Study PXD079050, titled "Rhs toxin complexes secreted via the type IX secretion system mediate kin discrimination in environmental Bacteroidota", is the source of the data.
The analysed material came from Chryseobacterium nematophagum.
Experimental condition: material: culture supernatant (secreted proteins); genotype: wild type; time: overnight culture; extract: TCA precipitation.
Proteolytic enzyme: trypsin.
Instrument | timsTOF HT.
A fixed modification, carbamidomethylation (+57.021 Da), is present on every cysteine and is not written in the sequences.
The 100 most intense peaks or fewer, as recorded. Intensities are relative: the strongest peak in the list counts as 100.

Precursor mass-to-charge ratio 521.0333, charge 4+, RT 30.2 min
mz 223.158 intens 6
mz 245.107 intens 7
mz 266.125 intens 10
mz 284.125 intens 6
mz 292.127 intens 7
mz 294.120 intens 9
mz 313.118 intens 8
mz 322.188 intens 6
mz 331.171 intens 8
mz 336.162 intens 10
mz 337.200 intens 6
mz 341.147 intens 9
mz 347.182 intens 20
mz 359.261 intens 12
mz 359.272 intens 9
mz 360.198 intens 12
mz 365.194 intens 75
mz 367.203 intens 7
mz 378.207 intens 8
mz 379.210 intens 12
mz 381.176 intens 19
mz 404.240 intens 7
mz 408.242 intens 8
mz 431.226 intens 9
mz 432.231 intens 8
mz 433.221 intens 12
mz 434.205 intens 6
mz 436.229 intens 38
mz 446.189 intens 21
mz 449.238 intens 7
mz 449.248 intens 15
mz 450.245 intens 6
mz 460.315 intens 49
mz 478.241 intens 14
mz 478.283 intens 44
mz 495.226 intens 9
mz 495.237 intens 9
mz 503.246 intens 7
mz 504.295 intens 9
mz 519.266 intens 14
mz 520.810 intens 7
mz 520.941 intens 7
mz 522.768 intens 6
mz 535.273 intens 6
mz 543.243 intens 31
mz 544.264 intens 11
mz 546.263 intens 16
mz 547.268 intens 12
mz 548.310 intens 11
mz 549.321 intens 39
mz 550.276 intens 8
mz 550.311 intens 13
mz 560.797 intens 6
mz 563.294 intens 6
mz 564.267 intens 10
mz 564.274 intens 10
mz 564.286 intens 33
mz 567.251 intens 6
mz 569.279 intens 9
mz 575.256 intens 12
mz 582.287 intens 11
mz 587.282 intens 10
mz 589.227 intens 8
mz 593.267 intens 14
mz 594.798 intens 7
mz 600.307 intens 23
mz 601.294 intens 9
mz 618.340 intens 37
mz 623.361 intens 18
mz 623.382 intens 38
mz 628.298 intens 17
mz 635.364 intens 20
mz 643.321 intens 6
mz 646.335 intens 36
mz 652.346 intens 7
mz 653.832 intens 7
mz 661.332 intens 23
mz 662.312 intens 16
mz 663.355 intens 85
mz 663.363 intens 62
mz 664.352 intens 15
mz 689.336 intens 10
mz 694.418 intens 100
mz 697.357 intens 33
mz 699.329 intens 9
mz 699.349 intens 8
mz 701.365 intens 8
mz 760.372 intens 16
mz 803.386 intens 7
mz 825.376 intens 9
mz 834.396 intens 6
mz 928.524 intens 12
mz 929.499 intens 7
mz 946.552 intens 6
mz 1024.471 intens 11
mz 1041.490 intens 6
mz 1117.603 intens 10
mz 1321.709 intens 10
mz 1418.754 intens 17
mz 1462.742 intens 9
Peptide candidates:
  VQHIANPPADGSSIAYTLVK [very likely, 90%]
Chemical formula: C93H149N25O29; Precursor error: +4.2 ppm; Explained intensity: 38%; Measured neutral mass: 2080.104 Da; Residues whose order the peaks leave open: V1-H3, P8-I14, L18-K20
Labelled peaks:
int. PAD: 284.125
int. HIA: 322.188
a3: 337.200
int. PADG: 341.147
b3-H2O: 347.182
y3: 359.261
b3: 365.194
int. YTL: 378.207
int. QHI: 379.210
y4: 460.315
b4: 478.283
b5: 549.321
y5: 623.382
a6: 635.364
b6-NH3: 646.335
y13-H2O 2+: 652.346
b6: 663.355
y6: 694.418
y14-NH3 2+: 701.365
y13: 1321.709
y14: 1418.754